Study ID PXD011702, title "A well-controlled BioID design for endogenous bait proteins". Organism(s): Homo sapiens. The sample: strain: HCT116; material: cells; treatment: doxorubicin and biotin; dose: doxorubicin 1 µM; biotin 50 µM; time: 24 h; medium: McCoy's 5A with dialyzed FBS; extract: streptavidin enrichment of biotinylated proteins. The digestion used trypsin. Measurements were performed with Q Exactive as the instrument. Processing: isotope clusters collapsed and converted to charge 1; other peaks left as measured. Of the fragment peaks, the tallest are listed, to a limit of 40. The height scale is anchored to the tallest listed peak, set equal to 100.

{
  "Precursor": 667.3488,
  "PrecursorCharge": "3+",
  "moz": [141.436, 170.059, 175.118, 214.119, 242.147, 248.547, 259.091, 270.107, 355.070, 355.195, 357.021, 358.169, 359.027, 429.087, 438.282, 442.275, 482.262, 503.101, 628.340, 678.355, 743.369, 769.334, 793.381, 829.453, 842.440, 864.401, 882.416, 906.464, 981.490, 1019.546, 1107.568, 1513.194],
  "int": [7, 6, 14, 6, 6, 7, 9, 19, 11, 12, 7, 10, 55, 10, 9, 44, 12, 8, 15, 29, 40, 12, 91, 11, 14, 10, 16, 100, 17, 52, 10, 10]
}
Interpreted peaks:
mz,ion
175.118,y1
242.147,int. IQ
259.091,b2
270.107,int. PGD
482.262,int. PGDIV
678.355,y5
769.334,b7
793.381,y6
864.401,b8-H2O
882.416,b8
906.464,y7
981.490,b9
1019.546,y8
Likeliest peptide: EEIQPGDIVIIDQFIDR 99%
Molecular formula: C89H142N22O30; Matched intensity: 57%; Bond coverage: 8 of 16; Taxon: Homo sapiens; Measured neutral mass: 1999.025 Da; Residues the ladder does not order: I3-D7, Q13-D16